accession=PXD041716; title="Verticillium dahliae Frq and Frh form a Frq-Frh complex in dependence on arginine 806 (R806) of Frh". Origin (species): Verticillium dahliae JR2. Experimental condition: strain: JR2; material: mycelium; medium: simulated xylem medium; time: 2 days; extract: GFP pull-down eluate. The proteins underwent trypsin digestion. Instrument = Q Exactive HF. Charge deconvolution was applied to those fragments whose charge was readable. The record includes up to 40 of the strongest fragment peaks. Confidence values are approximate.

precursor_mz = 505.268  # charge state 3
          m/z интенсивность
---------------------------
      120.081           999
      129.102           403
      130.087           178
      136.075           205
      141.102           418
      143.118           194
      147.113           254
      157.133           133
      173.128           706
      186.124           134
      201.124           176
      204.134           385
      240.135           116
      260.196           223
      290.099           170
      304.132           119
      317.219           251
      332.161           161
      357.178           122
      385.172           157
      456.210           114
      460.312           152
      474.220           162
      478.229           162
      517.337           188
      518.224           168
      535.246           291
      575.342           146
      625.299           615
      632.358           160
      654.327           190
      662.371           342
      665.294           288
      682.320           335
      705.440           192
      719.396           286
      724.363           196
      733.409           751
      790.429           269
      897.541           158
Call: [Carbamidomethyl]-KYDAFVASDSLIK, moderate, 65%
Precursor neutral mass: 1512.782 Da
Assigned peaks:
| m/z | ion |
|---|---|
| 147.113 | y1 |
| 260.196 | y2 |
| 460.312 | y4 |
| 575.342 | y5 |
| 662.371 | y6 |
| 733.409 | y7 |
| 186.124 | b1 |
| 535.246 | b4 |
| 682.320 | b5 |
| 129.102 | y1-18 |
| 130.087 | y1-17 |
| 332.161 | b2-17 |
| 518.224 | b4-17 |
| 665.294 | b5-17 |
| 654.327 | a5 |
| 173.128 | internal-SL-28 |
| 201.124 | internal-SL |
| 290.099 | internal-SDS |
| 120.081 | imm. F |
| 136.075 | imm. Y |